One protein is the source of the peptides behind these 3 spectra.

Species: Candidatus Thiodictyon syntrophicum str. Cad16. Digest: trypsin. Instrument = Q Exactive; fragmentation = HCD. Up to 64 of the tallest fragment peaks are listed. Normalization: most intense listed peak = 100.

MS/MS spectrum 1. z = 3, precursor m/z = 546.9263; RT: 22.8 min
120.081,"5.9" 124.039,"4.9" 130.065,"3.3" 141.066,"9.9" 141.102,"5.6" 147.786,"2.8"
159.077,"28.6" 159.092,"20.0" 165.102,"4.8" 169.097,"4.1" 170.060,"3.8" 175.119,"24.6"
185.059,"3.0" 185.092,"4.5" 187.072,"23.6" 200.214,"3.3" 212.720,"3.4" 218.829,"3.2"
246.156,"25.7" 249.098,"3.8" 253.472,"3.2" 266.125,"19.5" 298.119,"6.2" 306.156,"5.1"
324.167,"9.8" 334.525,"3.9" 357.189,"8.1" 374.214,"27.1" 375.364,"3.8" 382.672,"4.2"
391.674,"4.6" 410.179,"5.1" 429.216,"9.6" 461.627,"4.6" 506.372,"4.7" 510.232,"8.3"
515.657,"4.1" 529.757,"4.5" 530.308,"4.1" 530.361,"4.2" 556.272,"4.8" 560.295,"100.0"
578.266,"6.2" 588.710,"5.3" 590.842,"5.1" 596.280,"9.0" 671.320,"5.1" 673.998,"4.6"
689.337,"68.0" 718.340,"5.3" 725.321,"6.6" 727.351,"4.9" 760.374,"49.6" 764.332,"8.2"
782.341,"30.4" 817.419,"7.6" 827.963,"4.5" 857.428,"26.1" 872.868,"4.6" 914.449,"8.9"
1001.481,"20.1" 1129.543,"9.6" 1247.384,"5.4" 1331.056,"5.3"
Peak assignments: 175.119 [y1 +R], 246.156 [y2 +A], 374.214 [y3 +Q], 560.295 [y4 +W], 689.337 [y5 +E], 760.374 [y6 +A], 857.428 [y7 +P], 429.216 [y7^2], 914.449 [y8 +G], 1001.481 [y9 +S], 1129.543 [y10 +Q], 187.072 [b2 +GE], 510.232 [b5 +SVH], 725.321 [b7 +QS], 782.341 [b8 +G], 391.674 [b8^2], 357.189 [y3-17], 671.320 [y5-18], 556.272 [y10-18^2], 718.340 [y13-17^2], 764.332 [b8-18], 382.672 [b8-18^2], 159.077 [a2], 141.102 [internal-PA-28], 169.097 [internal-PA], 266.125 [internal-HQ], 306.156 [internal-SVH-18], 324.167 [internal-SVH], 410.179 [internal-HQSG], 159.092 [Imm-W]
Sequence: GESVHQSGPAEWQAR
Certainty: secure, 99%
Runners-up: none

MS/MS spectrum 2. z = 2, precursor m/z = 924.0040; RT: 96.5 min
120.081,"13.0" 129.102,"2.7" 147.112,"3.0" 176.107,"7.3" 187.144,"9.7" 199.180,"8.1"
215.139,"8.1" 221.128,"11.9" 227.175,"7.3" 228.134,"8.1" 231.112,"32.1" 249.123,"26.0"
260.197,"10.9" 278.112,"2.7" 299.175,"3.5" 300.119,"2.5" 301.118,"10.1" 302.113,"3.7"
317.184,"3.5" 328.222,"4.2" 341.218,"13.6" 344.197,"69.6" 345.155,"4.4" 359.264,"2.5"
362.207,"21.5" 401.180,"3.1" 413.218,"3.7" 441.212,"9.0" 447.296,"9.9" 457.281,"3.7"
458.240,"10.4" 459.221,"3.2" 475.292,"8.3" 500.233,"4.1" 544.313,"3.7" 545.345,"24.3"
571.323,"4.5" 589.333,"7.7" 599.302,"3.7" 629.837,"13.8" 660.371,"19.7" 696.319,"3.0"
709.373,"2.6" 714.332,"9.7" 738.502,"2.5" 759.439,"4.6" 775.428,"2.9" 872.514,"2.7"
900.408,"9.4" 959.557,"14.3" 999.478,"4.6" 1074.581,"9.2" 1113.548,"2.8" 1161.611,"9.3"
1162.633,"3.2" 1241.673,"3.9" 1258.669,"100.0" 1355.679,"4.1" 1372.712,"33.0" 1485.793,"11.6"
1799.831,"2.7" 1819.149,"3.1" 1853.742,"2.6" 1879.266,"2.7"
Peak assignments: 147.112 [y1 +K], 260.197 [y2 +L], 359.264 [y3 +V], 545.345 [y4 +W], 660.371 [y5 +D], 759.439 [y6 +V], 959.557 [y8 +SL], 1074.581 [y9 +D], 1161.611 [y10 +S], 1258.669 [y11 +P], 629.837 [y11^2], 1372.712 [y12 +N], 1485.793 [y13 +L], 249.123 [b2 +FT], 362.207 [b3 +I], 475.292 [b4 +L], 589.333 [b5 +N], 129.102 [y1-18], 1355.679 [y12-17], 231.112 [b2-18], 344.197 [b3-18], 457.281 [b4-18], 571.323 [b5-18], 221.128 [a2], 447.296 [a4], 187.144 [internal-TI-28], 199.180 [internal-IL-28], 215.139 [internal-TI], 227.175 [internal-IL], 228.134 [internal-LN], 300.119 [internal-PSD], 302.113 [internal-DW], 328.222 [internal-TIL], 341.218 [internal-ILN], 401.180 [internal-VDW], 500.233 [internal-PSDSL], 599.302 [internal-PSDSLV], 120.081 [Imm-F]
Sequence: FTILNPSDSLVDWVLK
Certainty: secure, 99%
Runners-up: none

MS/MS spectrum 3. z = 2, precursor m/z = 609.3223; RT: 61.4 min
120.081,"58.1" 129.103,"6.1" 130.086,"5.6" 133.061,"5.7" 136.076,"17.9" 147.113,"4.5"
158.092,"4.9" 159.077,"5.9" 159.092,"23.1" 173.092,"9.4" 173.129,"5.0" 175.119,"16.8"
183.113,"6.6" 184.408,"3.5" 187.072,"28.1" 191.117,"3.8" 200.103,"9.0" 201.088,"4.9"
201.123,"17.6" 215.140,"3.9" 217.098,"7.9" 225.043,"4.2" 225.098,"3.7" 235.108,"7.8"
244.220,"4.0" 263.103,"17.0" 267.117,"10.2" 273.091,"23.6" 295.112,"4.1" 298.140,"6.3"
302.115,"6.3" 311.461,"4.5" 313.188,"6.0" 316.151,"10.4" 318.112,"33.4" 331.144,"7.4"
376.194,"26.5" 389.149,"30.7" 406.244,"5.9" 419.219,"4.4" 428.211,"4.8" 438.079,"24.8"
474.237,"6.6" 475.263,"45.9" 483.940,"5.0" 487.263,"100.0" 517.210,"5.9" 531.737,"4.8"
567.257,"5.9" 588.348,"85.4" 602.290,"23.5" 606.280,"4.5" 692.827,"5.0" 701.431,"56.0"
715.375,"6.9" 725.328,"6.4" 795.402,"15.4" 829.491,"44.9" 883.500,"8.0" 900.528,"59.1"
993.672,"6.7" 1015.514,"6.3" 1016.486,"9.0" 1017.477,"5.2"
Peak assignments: 175.119 [y1 +R], 376.194 [y3 +NS], 475.263 [y4 +V], 588.348 [y5 +L], 701.431 [y6 +I], 829.491 [y7 +Q], 900.528 [y8 +A], 187.072 [b2 +DA], 318.112 [b3 +M], 389.149 [b4 +A], 517.210 [b5 +Q], 158.092 [y1-17], 406.244 [y7-18^2], 883.500 [y8-17], 159.077 [a2], 200.103 [internal-AQ], 313.188 [internal-AQI], 331.144 [internal-MAQ]
Sequence: DAMAQILVNSR
Certainty: secure, 99%
Runners-up: none

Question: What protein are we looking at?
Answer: Fumarate hydratase class I (THSYN_24360, A0A2K8UDV4).

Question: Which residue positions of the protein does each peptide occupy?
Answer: DAMAQILVNSR (46-56), FTILNPSDSLVDWVLK (159-174), GESVHQSGPAEWQAR (484-498).

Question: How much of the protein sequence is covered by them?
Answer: 42 of the 508 residues, or 8%.